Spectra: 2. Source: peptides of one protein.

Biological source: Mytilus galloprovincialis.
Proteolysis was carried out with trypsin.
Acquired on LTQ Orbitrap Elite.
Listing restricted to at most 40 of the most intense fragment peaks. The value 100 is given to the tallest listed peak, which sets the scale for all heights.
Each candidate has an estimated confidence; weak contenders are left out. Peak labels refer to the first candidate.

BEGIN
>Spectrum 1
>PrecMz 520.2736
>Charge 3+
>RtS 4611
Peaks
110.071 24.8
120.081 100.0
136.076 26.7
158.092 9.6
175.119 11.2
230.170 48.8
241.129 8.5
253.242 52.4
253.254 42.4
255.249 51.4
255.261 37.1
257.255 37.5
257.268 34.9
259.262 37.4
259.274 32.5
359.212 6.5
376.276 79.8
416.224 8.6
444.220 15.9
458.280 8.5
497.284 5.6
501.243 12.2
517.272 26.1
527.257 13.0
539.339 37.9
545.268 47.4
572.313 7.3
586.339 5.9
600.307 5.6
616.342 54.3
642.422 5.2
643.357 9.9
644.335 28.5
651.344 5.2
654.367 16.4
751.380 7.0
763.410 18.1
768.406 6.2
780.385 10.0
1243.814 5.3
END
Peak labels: 120.081 = immonium F | 136.076 = immonium Y | 158.092 = b3^2 | 230.170 = tag ion | 241.129 = b2-17 | 376.276 = y1 | 416.224 = a4 | 444.220 = b4 | 517.272 = a5 | 527.257 = b5-18 | 539.339 = y2 | 545.268 = b5 | 616.342 = a6 | 644.335 = b6 | 654.367 = y3 | 751.380 = y4-17 | 768.406 = y4
Plausible peptides: {"TRGETVFNDYK(tmt)": 0.99}

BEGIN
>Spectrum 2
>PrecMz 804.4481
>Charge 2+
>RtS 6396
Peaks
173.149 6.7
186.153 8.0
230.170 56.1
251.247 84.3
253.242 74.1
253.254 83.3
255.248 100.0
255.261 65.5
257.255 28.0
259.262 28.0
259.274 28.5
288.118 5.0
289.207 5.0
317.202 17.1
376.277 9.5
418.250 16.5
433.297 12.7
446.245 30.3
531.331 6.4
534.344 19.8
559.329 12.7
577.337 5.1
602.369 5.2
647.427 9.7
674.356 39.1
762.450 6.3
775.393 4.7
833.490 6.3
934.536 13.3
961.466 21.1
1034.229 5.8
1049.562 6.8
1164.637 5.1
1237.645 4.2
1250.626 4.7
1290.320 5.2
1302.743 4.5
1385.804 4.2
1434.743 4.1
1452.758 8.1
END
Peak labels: 230.170 = tag ion | 288.118 = internal N(deam)TA | 289.207 = a1 | 317.202 = b1 | 376.277 = y1 | 418.250 = a2 | 433.297 = y2 | 446.245 = b2 | 531.331 = a3 | 534.344 = y3 | 559.329 = b3 | 647.427 = y4 | 674.356 = b4 | 762.450 = y5 | 775.393 = b5 | 833.490 = y6 | 934.536 = y7 | 961.466 = b7 | 1049.562 = y8
Plausible peptides: {"(tmt)-SELN(deam)TADITGK(tmt)": 0.99}

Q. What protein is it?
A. Uncharacterized protein (MGAL_10B007857, A0A8B6DKJ4).

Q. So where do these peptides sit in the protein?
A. TRGETVFNDYK (79-89), SELNTADITGK (314-324).

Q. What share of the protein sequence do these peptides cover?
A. 4% of the sequence (22 out of 576 residues).